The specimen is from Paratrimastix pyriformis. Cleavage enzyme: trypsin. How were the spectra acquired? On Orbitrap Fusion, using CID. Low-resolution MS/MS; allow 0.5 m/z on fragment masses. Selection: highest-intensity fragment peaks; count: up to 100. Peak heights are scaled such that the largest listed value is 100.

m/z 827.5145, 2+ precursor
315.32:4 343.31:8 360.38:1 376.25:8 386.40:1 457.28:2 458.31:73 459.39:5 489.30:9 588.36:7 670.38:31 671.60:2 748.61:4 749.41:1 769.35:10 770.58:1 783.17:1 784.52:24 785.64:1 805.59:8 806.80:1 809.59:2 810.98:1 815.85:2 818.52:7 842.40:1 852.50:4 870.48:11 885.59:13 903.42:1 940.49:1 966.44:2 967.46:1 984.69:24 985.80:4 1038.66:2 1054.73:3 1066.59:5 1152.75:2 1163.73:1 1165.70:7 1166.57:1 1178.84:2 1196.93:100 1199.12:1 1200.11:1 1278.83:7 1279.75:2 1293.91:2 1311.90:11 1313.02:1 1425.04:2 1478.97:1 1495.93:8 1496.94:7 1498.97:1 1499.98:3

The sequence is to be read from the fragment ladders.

The precursor ion (m/z 827.5145, charge 2+) has a neutral mass of 1653.014 Da.

From a start of water plus a proton (19.018), the y ions read from the C-terminal end:
y1 376.25: +357.23 = K(+229.16)
y2 489.30: +113.05 = L/I
y3 588.36: +99.06 = V
y5 784.52: +196.16 = maybe P + V; order not shown
y6 885.59: +101.07 = T
y7 984.69: +99.10 = V
y9 1196.93: +212.24 = maybe D + P, or L/I + V; order not shown
y10 1311.90: +114.97 = D
MH+ exceeds the last y ion by 342.12, corresponding to L/I with the terminal +229.16

The b series goes from the N-terminus, and its starting value is a proton (1.007):
b1 343.31: +342.30 = L/I with the terminal +229.16
b2 458.31: +115.00 = D
b4 670.38: +212.07 = maybe D + P, or L/I + V; order not shown
b5 769.35: +98.97 = V
b6 870.48: +101.13 = T
b8 1066.59: +196.11 = maybe P + V; order not shown
b9 1165.70: +99.11 = V
b10 1278.83: +113.13 = L/I
From the last b ion to the whole peptide (MH+, less water): 357.18 = K(+229.16)

Reading, N- to C-terminus: [+229.1629]-LD[212.07]VT[196.11]VLK[+229.1629] (unresolved stretches are given as masses). Read L as L or I.

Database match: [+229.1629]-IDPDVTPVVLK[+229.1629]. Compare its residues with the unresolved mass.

- PD: calculated 212.080, observed 212.07
- PV: calculated 196.121, observed 196.11
Whole peptide: calculated 1653.012 Da, measured 1653.014.

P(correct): 99%
Annotation:
- y1, 376.25
- y2, 489.30
- y3, 588.36
- y5, 784.52
- y6, 885.59
- y7, 984.69
- y9, 1196.93
- y10, 1311.90
- b1, 343.31
- b2, 458.31
- b4, 670.38
- b5, 769.35
- b6, 870.48
- b8, 1066.59
- b9, 1165.70
- b10, 1278.83
- y9-H2O, 1178.84
- b6-H2O, 852.50
- a1, 315.32
- a8, 1038.66
- precursor-H2O(2+), 818.52
- b2 iso1, 459.39
- y5 iso1, 785.64
- y7 iso1, 985.80
- b9 iso1, 1166.57
- b10 iso1, 1279.75
- y10 iso1, 1313.02